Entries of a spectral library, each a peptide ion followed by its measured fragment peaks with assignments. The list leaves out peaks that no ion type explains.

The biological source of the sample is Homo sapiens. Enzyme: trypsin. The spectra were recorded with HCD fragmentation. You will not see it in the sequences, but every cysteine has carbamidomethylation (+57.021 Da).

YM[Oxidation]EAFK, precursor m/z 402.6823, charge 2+
120.081 8 Imm-F
129.102 32 y(1)-H2O
130.086 19 y(1)-NH3
136.076 100 Imm-Y
147.113 23 y(1)
247.109 7 b(2)-CH4SO
294.181 16 y(2)
311.105 6 b(2)
348.124 6 internal M[Oxidation]EA
365.215 6 y(3)
370.682 30 precursor-CH4SO++
476.250 7 y(4)-H2O
494.261 25 y(4)
577.298 31 y(5)-CH4SO
641.292 34 y(5)
ID confidence: high, 99%

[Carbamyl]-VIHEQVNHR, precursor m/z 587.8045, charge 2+
143.081 16 b(1)
158.092 4 y(1)-NH3
175.118 34 y(1)
223.154 6 internal IH-CO
239.112 5 internal HE-CO
249.097 5 internal HE-H2O
251.149 13 internal IH
252.108 1 internal NH
256.165 3 b(2)
267.107 15 internal HE
295.150 2 y(2)-NH3
312.176 9 y(2)
365.228 3 a(3)
377.154 4 internal HEQ-H2O
380.191 4 internal IHE
391.699 1 y(6)++
393.222 12 b(3)
395.165 3 internal HEQ
409.191 5 y(3)-NH3
426.217 14 y(3)
451.220 5 y(7)-H2O++
451.711 8 y(7)-NH3++
460.225 100 y(7)++
508.258 7 y(4)-NH3
516.768 24 y(8)++
522.264 8 b(4)
525.287 14 y(4)
579.293 14 precursor-NH3++
636.319 6 y(5)-NH3
650.323 5 b(5)
653.343 49 y(5)
749.395 2 b(6)
764.372 7 y(6)-H2O
765.363 11 y(6)-NH3
782.385 93 y(6)
846.403 1 b(7)-NH3
902.413 5 y(7)-NH3
919.444 57 y(7)
1000.485 4 b(8)
1032.527 4 y(8)
ID confidence: high, 99%

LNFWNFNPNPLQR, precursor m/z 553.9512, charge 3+
101.072 5 Imm-Q
120.081 73 Imm-F
158.093 3 y(1)-NH3
159.092 20 Imm-W
175.119 20 y(1)
183.150 5 internal PL-CO
184.109 8 internal NP-CO
200.140 7 a(2)
211.108 9 b(2)-NH3
211.144 4 internal PL
212.103 27 internal NP
228.135 30 b(2)
234.124 8 internal NF-CO
257.161 9 y(4)++
262.118 11 internal NF
286.151 5 y(2)-NH3
301.130 6 internal WN
303.178 8 y(2)
306.160 5 internal FW-CO
334.156 6 internal FW
339.203 4 internal PLQ
362.709 14 y(6)++
375.203 12 b(3)
376.162 4 internal NFN
416.262 8 y(3)
448.199 11 internal NFW
496.290 7 y(4)-NH3
513.315 100 y(4)
516.261 6 y(12)+++
561.283 4 b(4)
610.333 3 y(5)-NH3
627.359 15 y(5)
658.301 3 b(5)-NH3
675.325 6 b(5)
707.384 4 y(6)-NH3
724.411 61 y(6)
805.370 4 b(6)-NH3
822.393 3 b(6)
823.401 3 b(6) 13C
838.454 6 y(7)
985.523 2 y(8)
1099.565 3 y(9)
ID confidence: high, 99%

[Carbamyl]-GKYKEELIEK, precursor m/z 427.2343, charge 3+
129.102 100 y(1)-H2O
130.086 21 y(1)-NH3
136.075 15 Imm-Y
147.112 25 y(1)
212.102 4 b(2)-NH3
229.129 3 b(2)
258.144 23 y(2)-H2O
276.155 20 y(2)
354.165 2 internal EEL-H2O
356.217 2 internal ELI
372.176 6 internal EEL
374.182 5 b(3)-H2O
375.164 2 b(3)-NH3
389.238 17 y(3)
389.689 2 b(6)++
392.192 6 b(3)
393.890 2 y(9)+++
403.197 2 internal YKE-H2O
421.207 5 internal YKE
421.558 3 precursor-NH3+++
436.243 2 y(7)-NH3++
444.754 9 y(7)++
446.232 3 b(7)++
485.259 2 internal EELI
502.322 10 y(4)
503.261 2 b(4)-NH3
517.281 3 y(8)-H2O++
526.285 9 y(8)++
550.249 3 internal YKEE
613.355 4 y(5)-H2O
631.363 6 y(5)
742.395 5 y(6)-H2O
760.407 13 y(6)
778.368 2 b(6)
874.427 2 b(7)-NH3
888.500 5 y(7)
891.453 4 b(7)
ID confidence: high, 99%

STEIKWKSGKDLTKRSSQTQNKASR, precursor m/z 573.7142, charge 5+
102.055 72 Imm-E
161.092 100 a(2)
171.076 79 b(2)-H2O
175.119 21 y(1)
189.087 84 b(2)
288.166 16 y(5)++
300.120 60 b(3)-H2O
318.130 26 b(3)
333.187 97 y(3)
461.284 24 y(4)
535.632 57 y(14)+++
557.309 25 y(5)-H2O
558.301 17 y(5)-NH3
570.119 14 precursor-H2O^5
570.313 57 precursor-NH3^5
635.679 62 y(17)+++
664.691 94 y(18)+++
687.377 15 b(12)++
695.888 20 y(12)++
707.392 21 y(19)+++
769.418 72 y(20)+++
860.447 20 y(15)++
ID confidence: high, 99%